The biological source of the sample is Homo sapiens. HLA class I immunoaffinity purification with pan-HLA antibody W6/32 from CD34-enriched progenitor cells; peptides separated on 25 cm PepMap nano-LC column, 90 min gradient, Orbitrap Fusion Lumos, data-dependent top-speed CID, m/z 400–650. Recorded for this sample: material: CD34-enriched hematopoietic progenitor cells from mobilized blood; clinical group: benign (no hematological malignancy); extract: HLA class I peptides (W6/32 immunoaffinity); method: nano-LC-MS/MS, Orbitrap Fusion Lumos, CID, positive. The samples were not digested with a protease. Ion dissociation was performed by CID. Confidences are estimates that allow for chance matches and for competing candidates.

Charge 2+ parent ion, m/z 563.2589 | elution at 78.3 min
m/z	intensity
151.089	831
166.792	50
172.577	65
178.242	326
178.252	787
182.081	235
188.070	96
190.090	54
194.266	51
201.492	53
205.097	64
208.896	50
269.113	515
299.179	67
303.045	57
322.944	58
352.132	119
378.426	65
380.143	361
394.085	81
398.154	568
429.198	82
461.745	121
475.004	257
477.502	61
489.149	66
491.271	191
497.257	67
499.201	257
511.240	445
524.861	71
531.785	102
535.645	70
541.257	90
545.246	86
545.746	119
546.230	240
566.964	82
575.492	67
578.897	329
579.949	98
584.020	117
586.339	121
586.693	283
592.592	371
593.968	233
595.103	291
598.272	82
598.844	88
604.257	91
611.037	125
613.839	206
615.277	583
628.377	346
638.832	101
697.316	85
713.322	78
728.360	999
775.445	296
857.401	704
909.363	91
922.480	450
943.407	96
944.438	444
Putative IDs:
1. VVDDWIESY, probability 99%
Modifications: none
Formula: C52H72N10O18
Error: +0.6 ppm
Explained intensity: 37%
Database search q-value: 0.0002
Stretches of unproven order: V1-D4
Identified fragments: 182.081 = y1; 269.113 = y2; 398.154 = y3; 511.240 = y4; 697.316 = y5; 429.198 = b4; 615.277 = b5; 728.360 = b6; 857.401 = b7; 944.438 = b8; 380.143 = y3-H2O; 909.363 = y7-H2O
Another precursor seems to contribute: RSLTAVFM(+15.99)W [z=2] - 205.097 = y1; 352.132 = y2; 499.201 = y3; 598.272 = y4; 628.377 = b6; 775.445 = b7; 922.480 = b8